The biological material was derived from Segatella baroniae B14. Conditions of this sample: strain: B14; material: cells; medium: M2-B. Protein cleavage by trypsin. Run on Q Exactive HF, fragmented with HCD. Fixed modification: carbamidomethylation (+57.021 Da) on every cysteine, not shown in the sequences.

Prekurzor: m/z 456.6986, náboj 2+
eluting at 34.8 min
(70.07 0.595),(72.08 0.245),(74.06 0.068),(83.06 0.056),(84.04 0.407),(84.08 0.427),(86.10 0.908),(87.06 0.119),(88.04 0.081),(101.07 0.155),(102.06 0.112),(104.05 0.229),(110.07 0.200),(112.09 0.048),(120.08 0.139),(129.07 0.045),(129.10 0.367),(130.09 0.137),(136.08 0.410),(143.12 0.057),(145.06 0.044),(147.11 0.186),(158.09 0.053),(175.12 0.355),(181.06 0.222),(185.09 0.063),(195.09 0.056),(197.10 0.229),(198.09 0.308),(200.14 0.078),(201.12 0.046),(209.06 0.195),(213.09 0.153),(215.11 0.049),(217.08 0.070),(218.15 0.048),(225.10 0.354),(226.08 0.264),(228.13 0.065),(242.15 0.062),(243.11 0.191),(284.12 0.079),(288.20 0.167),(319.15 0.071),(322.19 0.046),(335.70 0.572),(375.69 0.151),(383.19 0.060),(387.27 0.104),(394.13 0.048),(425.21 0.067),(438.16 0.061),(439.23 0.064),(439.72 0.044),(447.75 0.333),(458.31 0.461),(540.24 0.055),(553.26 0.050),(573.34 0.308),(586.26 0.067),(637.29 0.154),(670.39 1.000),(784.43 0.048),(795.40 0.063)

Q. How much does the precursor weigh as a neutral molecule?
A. Taking the proton mass 1.00728 off the m/z and then multiplying by 2 gives 911.383 Da.

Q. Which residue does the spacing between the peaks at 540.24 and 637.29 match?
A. The spacing comes out at 97.05. That corresponds to proline (P), residue mass 97.05.

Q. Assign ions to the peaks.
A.
175.12,y_1
425.21,y_3
540.24,y_4
637.29,y_5
319.15,y_5 2+
145.06,b_2
158.09,y_1-NH3
70.07,immonium P
88.04,immonium D
104.05,immonium M
112.09,immonium R-NH3
136.08,immonium Y

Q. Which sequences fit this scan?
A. SGMPDYSR 98%
Apparently also in the isolation window: QNPDAVIR (2+), giving b_2 243.11, y_2 288.20, y_3 387.27, y_4 458.31, y_5 573.34, y_6 670.39, y_7 784.43